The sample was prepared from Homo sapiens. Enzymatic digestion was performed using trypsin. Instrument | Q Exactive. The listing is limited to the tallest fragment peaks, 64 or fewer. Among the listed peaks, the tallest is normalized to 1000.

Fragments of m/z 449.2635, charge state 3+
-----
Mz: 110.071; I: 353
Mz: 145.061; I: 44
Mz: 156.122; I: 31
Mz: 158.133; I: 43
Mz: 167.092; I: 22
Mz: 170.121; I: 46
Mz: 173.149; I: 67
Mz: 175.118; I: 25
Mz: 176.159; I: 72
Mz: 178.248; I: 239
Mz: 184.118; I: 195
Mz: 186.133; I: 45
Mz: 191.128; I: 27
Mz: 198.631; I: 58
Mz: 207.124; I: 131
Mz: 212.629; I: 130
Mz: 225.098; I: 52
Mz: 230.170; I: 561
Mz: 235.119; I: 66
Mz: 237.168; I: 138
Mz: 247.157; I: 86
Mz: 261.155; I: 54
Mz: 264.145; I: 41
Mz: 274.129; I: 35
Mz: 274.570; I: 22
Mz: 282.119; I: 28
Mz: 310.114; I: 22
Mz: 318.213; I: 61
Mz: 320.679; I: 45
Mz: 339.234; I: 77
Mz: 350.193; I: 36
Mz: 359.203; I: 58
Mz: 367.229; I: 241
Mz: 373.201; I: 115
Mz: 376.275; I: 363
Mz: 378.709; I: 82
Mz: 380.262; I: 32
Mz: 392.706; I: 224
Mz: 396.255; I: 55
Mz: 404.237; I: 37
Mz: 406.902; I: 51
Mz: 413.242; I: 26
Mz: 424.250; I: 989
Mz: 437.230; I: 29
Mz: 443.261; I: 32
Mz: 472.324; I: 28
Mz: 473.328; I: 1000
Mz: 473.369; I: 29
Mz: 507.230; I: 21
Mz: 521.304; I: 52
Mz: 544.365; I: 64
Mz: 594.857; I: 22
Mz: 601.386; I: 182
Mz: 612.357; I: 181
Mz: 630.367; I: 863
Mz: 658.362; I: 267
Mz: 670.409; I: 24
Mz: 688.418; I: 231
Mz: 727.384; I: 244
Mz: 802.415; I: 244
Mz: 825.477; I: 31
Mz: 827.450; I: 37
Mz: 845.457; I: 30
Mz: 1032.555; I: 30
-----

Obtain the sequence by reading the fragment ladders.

Neutral mass 1344.769 Da (precursor m/z 449.2635, 3+).

y-ion ladder, read starting at the C-terminus, from H2O plus a proton (19.018):
y1 376.275: +357.257 = K(+229.16)
y2 473.328: +97.053 = P
y3 544.365: +71.037 = A
y4 601.386: +57.021 = G
y5 688.418: +87.032 = S
y6 825.477: +137.059 = H
Whole peptide (MH+) minus the last y ion: 520.30 = maybe Q + Y, after taking off the terminal +229.16; order not shown

b series | from N-terminus | start H+ (1.007):
b1 367.229: +366.222 = H with the terminal +229.16
b2 424.250: +57.021 = G
b3 521.304: +97.054 = P
b4 658.362: +137.058 = H
b6 802.415: +144.053 = maybe G + S; order not shown
From the last b ion to the whole peptide (MH+ - H2O): 525.35 = unidentified residues

Record: peptide [TMT6plex]-HGPHSGAPK[TMT6plex], matched; mass 1344.767 Da, calculated.

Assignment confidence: 99%
Ions assigned: immonium H at 110.07, internal SG at 145.06, b(1)++ at 184.12, internal PH-CO at 207.12, b(2)++ at 212.63, internal HS at 225.10, intact tag at 230.17, internal PH at 235.12, y(2)++ at 237.17, b(3)++ at 261.16, internal HSG at 282.12, b(4)-H2O++ at 320.68, a(1) at 339.23, b(1) at 367.23, b(5)++ at 373.20, y(1) at 376.28, b(6)-H2O++ at 392.71, a(2) at 396.26, y(6)-H2O++ at 404.24, y(6)++ at 413.24, b(2) at 424.25, b(7)++ at 437.23, precursor-H2O+++ at 443.26, y(2) at 473.33, b(3) at 521.30, y(3) at 544.37, y(4) at 601.39, a(4) at 630.37, b(4) at 658.36, y(5)-H2O at 670.41, y(5) at 688.42, b(5)-H2O at 727.38, b(6) at 802.42, y(6) at 825.48